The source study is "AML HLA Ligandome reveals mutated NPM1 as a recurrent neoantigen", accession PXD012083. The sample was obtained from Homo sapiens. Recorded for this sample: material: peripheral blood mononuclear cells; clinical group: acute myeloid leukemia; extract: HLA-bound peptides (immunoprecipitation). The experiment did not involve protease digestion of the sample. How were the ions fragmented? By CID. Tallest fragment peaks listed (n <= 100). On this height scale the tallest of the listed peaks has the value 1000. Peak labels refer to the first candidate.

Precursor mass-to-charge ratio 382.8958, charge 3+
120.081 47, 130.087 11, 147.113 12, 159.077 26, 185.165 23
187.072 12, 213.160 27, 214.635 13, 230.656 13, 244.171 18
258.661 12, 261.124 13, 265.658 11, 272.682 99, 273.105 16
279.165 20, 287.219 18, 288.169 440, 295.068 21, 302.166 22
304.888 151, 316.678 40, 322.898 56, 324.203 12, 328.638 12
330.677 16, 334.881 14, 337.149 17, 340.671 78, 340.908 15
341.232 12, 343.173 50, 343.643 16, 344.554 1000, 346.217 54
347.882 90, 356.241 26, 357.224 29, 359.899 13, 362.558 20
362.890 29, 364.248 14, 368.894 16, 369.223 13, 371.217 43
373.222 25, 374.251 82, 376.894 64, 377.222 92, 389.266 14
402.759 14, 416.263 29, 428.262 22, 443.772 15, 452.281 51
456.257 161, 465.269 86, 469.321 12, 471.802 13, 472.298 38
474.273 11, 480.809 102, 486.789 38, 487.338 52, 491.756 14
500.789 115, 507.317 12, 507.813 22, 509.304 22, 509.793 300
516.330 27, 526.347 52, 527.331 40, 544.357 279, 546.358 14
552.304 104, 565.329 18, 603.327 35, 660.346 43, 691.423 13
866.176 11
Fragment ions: 120.081: b(2)-H2O++ | 130.087: y(1)-NH3 | 147.113: y(1) | 244.171: y(4)++ | 272.682: y(5)++ | 302.166: b(5)++ | 330.677: b(6)++ | 341.232: int. RLA | 346.217: y(6)++ | 357.224: a(3) | 373.222: y(7)-NH3++ | 376.894: precursor-H2O+++ | 377.222: precursor-NH3+++ | 428.262: a(4) | 456.257: b(4) | 465.269: b(8)++ | 469.321: y(4)-H2O | 487.338: y(4) | 500.789: b(9)++ | 527.331: y(5)-NH3 | 544.357: y(5) | 603.327: b(5) | 660.346: b(6) | 691.423: y(6)
Rank 1: QKQAFGRLAK (likely); else QKQAFGLRAK (long shot)
The peaks leave doubt about the order of one residue pair.
Precursor neutral mass: 1145.666 Da